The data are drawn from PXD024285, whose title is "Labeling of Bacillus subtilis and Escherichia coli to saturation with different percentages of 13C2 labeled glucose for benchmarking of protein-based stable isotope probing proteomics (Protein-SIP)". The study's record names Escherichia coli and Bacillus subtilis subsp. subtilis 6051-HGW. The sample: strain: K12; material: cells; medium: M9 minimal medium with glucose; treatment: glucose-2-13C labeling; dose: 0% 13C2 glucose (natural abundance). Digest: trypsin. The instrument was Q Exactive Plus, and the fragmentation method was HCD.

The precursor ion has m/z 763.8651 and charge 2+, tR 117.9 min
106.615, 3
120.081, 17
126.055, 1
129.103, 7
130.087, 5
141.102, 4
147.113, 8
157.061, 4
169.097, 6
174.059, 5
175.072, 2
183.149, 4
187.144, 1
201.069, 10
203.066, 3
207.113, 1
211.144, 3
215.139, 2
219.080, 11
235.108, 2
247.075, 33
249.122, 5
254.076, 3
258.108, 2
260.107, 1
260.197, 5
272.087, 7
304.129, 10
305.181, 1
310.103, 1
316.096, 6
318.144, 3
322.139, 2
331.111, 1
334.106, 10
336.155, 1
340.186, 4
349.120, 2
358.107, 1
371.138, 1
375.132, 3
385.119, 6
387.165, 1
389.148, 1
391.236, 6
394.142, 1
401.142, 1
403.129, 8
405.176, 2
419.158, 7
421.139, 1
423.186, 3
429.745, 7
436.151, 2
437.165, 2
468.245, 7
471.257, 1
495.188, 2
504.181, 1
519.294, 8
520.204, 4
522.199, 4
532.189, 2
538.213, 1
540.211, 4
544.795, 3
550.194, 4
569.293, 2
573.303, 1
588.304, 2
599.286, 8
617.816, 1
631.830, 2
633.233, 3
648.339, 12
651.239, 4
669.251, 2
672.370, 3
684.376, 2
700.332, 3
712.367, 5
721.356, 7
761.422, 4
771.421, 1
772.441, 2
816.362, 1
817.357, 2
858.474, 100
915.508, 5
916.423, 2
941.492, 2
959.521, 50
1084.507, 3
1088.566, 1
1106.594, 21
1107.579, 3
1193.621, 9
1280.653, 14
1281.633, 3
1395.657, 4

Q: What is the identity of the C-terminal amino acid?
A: K, lysine.

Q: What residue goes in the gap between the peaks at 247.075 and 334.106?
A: A gap of 87.031 fits serine (S), residue mass 87.032.

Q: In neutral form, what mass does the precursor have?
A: First m/z − 1.00728, then × 2: 1525.716 Da.

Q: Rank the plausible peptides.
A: MDSSFTPIEQMLK, probability 0.99

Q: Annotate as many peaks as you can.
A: 120.081 [Imm-F]; 129.103 [y1-H2O]; 130.087 [y1-NH3]; 147.113 [y1]; 157.061 [SS-H2O internal]; 175.072 [SS internal]; 183.149 [PI-CO internal]; 203.066 [DS internal]; 207.113 [SF-CO internal]; 211.144 [PI internal]; 219.080 [a2]; 235.108 [SF internal]; 247.075 [b2]; 249.122 [FT internal]; 258.108 [EQ internal]; 260.107 [QM internal]; 260.197 [y2]; 304.129 [SSF-H2O internal]; 316.096 [b3-H2O]; 318.144 [SFT-H2O internal]; 322.139 [SSF internal]; 334.106 [b3]; 336.155 [SFT internal]; 340.186 [PIE internal]; 371.138 [EQM-H2O internal]; 389.148 [EQM internal]; 391.236 [y3]; 403.129 [b4-H2O]; 421.139 [b4]; 423.186 [SSFT internal]; 429.745 [y7^2+]; 437.165 [DSSF internal]; 468.245 [PIEQ internal]; 471.257 [y8-H2O^2+]; 519.294 [y4]; 544.795 [y9-H2O^2+]; 550.194 [b5-H2O]; 588.304 [y10-H2O^2+]; 599.286 [PIEQM internal]; 631.830 [y11-H2O^2+]; 648.339 [y5]; 651.239 [b6-H2O]; 669.251 [b6]; 712.367 [PIEQML internal]; 761.422 [y6]; 858.474 [y7]; 959.521 [y8]; 1106.594 [y9]; 1193.621 [y10]; 1280.653 [y11]